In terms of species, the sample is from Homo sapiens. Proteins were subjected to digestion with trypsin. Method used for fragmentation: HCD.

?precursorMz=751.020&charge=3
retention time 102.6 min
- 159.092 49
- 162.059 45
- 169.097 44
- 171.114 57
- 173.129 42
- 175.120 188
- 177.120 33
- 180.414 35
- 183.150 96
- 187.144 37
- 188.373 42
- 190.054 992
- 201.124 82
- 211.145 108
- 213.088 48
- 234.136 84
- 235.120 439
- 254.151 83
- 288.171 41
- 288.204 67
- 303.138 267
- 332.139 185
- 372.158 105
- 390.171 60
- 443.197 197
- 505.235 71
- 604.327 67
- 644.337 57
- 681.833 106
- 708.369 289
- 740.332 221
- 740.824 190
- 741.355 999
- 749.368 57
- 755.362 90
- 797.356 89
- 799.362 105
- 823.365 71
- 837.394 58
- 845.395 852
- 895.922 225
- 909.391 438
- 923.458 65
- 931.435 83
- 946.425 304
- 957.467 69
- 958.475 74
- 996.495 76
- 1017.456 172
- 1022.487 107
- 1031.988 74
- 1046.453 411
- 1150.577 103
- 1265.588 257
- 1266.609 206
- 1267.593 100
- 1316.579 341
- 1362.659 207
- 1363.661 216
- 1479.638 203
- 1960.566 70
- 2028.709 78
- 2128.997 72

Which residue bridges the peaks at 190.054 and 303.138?
The peaks are 113.084 apart, matching leucine or isoleucine (L/I) with residue mass 113.084.

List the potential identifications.
(ac)-M(ox)LSATPLYGNVHSWMNSER (confidence 99%)

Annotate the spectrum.
159.09	imm. W
162.06	a(1)
173.13	LS-28 internal
175.12	y(1)
183.15	PL-28 internal
190.05	b(1)
201.12	LS internal
211.15	PL internal
303.14	b(2)
372.16	b(3)-18
390.17	b(3)
443.20	b(4)-18
505.24	y(4)
740.33	y(12)^2+
845.40	y(14)^2+
895.92	y(15)^2+
909.39	y(7)
931.44	y(16)^2+
1022.49	y(18)-18^2+
1046.45	y(8)
1316.58	y(11)
1479.64	y(12)

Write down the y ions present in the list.
y1, y4, y7, y8, y11, y12, y14, y15 and y16.